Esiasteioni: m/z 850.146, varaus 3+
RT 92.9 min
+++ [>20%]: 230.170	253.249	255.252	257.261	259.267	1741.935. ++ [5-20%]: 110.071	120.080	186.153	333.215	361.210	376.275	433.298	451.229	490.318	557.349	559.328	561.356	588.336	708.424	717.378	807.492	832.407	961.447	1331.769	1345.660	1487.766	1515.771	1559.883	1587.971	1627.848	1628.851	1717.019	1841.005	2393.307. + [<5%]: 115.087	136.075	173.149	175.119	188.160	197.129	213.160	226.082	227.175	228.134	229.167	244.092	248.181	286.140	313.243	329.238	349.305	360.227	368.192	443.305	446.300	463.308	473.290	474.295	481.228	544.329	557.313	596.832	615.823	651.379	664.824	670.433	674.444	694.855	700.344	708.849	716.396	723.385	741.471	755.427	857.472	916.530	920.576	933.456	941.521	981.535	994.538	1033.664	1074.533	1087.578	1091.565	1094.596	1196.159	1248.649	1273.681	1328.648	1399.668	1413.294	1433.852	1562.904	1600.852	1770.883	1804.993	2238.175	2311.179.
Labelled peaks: {"cleaved tag": 230.170, "b13": 1741.935, "b12": 1628.851, "b11": 1515.771, "y4": 708.424, "b6": 961.447, "b5": 832.407, "y3": 561.356, "b1": 361.210, "immonium F": 120.080, "y12": 1587.971, "y1": 376.275, "y2": 490.318, "b9": 1345.660, "a11": 1487.766, "y5": 807.492, "a1": 333.215, "b14": 1841.005, "y13": 1717.019, "b4": 717.378, "b3": 588.336, "a12": 1600.852, "a6": 933.456, "b2": 474.295, "b7": 1074.533, "b8^2": 615.823, "b10-17": 1399.668, "a2": 446.300, "y6": 920.576, "b10^2": 708.849, "y7": 1033.664, "b15^2": 994.538, "y3-17": 544.329, "DAV internal": 286.140, "LVF internal": 360.227, "y14^2": 916.530, "y2-17": 473.290, "b9-17^2": 664.824}
Top hit: [TMT6plex]-MLNEDELRDAVLLVFANK[TMT6plex] (confidence 0.99)
Modifications: a TMT 6/10/11-plex tag on the N-terminus and a TMT 6/10/11-plex tag on K18
Formula: C108[13C]8H192N26[15N]2O33S
Monoisotopic mass: 2547.4136 Da
Matched intensity: 46%
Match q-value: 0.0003
Neutral mass: 2547.416 Da

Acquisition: The origin of the sample is Lathyrus oleraceus subsp. oleraceus. Recorded for this sample: material: seed protein isolate. Protein cleavage by trypsin. These spectra were measured on Q Exactive.